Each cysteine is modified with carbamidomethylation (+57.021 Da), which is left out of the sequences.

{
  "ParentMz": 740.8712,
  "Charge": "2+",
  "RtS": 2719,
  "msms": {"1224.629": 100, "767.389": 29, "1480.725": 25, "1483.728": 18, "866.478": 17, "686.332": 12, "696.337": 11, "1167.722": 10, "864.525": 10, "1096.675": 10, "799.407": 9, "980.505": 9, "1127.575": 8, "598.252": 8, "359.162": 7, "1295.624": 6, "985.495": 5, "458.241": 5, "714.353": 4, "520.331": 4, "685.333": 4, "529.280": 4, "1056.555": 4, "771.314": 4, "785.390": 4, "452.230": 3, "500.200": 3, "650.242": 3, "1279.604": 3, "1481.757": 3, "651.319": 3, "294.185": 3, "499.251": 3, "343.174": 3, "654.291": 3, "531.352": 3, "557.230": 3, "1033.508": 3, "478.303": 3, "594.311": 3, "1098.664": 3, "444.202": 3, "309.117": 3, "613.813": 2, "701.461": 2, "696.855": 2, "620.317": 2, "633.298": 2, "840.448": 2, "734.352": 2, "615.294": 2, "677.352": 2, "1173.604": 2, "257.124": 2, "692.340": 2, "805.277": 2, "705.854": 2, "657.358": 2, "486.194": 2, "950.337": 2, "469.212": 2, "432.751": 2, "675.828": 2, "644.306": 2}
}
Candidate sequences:
- AGGAPFNVAYNLMR (prob. 0.90)
PTMs: none | Monoisotopic mass: 1479.7293 Da | Error: -1.0 ppm | Explained intensity: 44% | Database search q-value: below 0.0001 | Neutral mass: 1479.728 Da
Fragment matches:
y10	1224.629
y6	767.389
y5	696.337
y8	980.505
y9	1127.575
b7-17	598.252
int(PFNV)	458.241
b8	714.353
int(PFNVA)	529.280
b9	785.390
b7	615.294
b4	257.124
int(PFNVAY)	692.340

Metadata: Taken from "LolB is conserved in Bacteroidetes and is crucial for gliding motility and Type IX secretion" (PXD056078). Species of origin: Flavobacterium johnsoniae. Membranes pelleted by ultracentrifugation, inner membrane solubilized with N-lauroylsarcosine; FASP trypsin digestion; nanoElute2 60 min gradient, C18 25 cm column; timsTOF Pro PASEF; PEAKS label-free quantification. The digesting enzyme was trypsin. The mass spectrometer used for acquisition was timsTOF Pro.